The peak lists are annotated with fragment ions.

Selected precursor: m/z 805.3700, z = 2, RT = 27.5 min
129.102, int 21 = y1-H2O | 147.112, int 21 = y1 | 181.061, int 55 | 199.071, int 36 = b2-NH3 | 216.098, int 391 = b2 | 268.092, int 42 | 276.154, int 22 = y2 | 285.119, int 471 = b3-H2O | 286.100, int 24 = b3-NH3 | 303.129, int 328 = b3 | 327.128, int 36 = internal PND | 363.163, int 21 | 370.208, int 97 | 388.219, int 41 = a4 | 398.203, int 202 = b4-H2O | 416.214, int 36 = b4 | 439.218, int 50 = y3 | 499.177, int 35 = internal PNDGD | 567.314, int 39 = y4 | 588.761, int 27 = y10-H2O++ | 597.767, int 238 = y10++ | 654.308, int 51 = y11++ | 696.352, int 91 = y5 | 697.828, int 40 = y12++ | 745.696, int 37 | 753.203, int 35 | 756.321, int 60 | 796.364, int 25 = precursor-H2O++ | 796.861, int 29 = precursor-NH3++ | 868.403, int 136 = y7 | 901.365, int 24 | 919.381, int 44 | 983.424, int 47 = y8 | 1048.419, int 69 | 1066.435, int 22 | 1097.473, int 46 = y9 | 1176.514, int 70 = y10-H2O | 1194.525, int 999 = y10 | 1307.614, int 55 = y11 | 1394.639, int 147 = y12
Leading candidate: SQSLPNDGDEKYEK
Probability: 99%
Molecular formula: C67H104N18O28
Theoretical neutral mass: 1608.7267 Da
Precursor error: -0.8 ppm
Explained intensity: 88%
Cleavages seen: 11 of 13
Protein: Programmed cell death protein 2-like (PDCD2L, Q9BRP1)
Residues: 227-240
Organism: Homo sapiens

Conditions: The sample is from Homo sapiens. Spectra were acquired by HCD fragmentation.